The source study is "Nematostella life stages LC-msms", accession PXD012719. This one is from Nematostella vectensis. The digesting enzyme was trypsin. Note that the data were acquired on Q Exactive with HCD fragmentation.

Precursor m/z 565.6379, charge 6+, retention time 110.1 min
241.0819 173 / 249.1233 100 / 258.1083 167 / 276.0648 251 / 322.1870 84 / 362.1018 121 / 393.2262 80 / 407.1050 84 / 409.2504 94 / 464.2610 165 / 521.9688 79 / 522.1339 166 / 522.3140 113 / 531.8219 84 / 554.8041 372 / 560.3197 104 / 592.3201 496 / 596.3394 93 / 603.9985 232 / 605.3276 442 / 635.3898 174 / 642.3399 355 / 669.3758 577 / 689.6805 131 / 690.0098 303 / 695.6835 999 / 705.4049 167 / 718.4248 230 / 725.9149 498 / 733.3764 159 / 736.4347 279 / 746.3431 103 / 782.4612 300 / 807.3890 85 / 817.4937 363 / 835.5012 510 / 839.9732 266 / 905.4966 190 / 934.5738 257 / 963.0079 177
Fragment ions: 554.80 = y(8)++, 605.33 = y(9)++, 669.38 = y(10)++, 725.91 = y(11)++, 782.46 = y(12)++, 839.97 = y(13)++, 560.32 = y(13)+++, 905.50 = y(14)++, 604.00 = y(14)+++, 963.01 = y(15)++, 642.34 = y(15)+++, 695.68 = y(16)+++, 733.38 = y(17)+++, 635.39 = b(6), 736.43 = b(7), 835.50 = b(8), 934.57 = b(9), 531.82 = b(10)++, 596.34 = b(11)++, 718.42 = b(7)-H2O, 817.49 = b(8)-H2O, 409.25 = b(8)-H2O++, 258.11 = internal QE, 276.06 = internal C(+57.02)D, 322.19 = internal LAH, 362.10 = internal DMD, 407.11 = internal C(+57.02)DM, 522.13 = internal C(+57.02)DMD
Potential peptides:
* VTLAHLTVVQELC(+57.02)DMDLLKTPEH(+57.02)FPIRR	tentative
* VTLAHLTVVQELC(+57.02)DMDLLKTPE(+57.02)HFPIRR	doubtful
The fragments leave the site open.